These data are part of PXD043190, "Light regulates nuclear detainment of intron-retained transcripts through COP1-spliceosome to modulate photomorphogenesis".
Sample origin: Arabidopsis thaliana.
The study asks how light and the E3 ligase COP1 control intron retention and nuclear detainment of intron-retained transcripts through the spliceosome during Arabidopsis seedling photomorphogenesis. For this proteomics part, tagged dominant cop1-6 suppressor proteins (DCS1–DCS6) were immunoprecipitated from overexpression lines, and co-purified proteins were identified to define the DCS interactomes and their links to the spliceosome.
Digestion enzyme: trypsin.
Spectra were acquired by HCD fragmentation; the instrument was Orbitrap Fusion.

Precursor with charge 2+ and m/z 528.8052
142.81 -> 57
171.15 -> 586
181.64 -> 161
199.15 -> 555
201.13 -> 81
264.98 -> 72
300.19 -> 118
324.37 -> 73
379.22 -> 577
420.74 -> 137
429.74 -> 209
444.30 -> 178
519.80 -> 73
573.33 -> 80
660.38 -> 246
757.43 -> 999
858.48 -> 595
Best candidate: VVTPSEGIVR
Confidence: 0.99
Alternative assignments: none close
PTMs: none
Formula: C46H81N13O15
Monoisotopic mass: 1055.5975 Da
Mass error: -1.6 ppm
Share of listed intensity explained: 91%
Cleavages seen: 4 of 9
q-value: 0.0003
Neutral mass: 1055.596 Da
Order taken from the database: S5-E6, G7-R10
Ion assignments: 444.30 -> y(4)+; 660.38 -> y(6)+; 757.43 -> y(7)+; 379.22 -> y(7)++; 858.48 -> y(8)+; 429.74 -> y(8)++; 199.15 -> b(2)+; 300.19 -> b(3)+; 420.74 -> y(8)-H2O++; 171.15 -> a(2)+; 519.80 -> prec-H2O++; 201.13 -> internal-VT